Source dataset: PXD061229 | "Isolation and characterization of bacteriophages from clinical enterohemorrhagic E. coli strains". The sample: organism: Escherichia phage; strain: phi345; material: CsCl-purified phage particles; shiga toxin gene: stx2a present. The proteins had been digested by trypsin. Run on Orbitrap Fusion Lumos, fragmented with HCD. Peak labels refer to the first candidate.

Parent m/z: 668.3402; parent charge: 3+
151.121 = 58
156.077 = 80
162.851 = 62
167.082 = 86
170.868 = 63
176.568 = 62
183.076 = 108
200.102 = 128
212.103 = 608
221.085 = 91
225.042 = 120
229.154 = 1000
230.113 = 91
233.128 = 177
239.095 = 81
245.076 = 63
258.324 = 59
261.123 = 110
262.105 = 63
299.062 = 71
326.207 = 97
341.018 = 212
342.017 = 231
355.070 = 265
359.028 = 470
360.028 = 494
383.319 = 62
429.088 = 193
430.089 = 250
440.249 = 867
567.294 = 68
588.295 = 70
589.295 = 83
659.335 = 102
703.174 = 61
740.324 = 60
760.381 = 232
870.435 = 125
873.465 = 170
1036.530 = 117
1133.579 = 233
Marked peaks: 588.295 is y6, 659.335 is y7 +A, 760.381 is y8 +T, 873.465 is y9 +I, 1036.530 is y10 +Y, 1133.579 is y11 +P, 567.294 is y11 2+, 200.102 is b2 +AQ, 870.435 is b8, 183.076 is b2-NH3, 740.324 is b7-NH3
Best match: AQQTDVNLPYITADATGPK
How sure: probable
Mods: none
Mass error: -1.0 ppm
Matched intensity: 18%
Bonds covered: 7 of 18
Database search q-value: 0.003
Neutral mass: 2001.999 Da
Termini: one end was not made by the enzyme
Order not fixed by the main ion series: A1-Q2, Q3-L8, D14-K19